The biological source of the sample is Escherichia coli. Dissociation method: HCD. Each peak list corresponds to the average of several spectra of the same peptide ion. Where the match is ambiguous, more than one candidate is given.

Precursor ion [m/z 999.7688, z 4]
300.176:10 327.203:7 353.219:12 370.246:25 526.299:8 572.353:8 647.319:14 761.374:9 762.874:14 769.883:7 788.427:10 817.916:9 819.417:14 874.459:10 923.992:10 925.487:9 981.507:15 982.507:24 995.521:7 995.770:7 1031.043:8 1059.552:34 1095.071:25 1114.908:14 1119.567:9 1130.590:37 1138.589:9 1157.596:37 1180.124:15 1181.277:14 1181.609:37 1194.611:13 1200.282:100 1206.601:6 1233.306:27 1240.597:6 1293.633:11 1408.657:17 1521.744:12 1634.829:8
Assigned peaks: b7 at 526.299, y5 at 572.353, y12^2 at 647.319, y14^2 at 761.374, b17^2 at 762.874, y7 at 788.427, y15^2 at 817.916, b18^2 at 819.417, y16^2 at 874.459, y17^2 at 923.992, y8 at 925.487, y18^2 at 981.507, y9 at 982.507, prec-17^4 at 995.521, prec-17^4 M+1 at 995.770, y19^2 at 1031.043, y20^2 at 1059.552, y21^2 at 1095.071, y32^3 at 1114.908, y10 at 1119.567, y22^2 at 1130.590, y33^3 at 1138.589, y34^3 at 1157.596, y23^2 at 1180.124, y35^3 at 1181.277, y35^3 M+1 at 1181.609, y36^3 at 1200.282, y11 at 1206.601, y37^3 at 1233.306, y12 at 1293.633, y13 at 1408.657, y14 at 1521.744, y15 at 1634.829
ID: VGAAVGAGAGNEERVDALVAAGVDVLLIDSSHGHSEGVLQR
Reliability: secure, 99%
Explained intensity: 88%
Protein match: Inosine-5'-monophosphate dehydrogenase (guaB, P0ADG7)
Position in protein: 220-260
Protein's organism: Escherichia coli
Order not shown by the fragments: V1-A4, G10-A17, S35-E36, G37-R41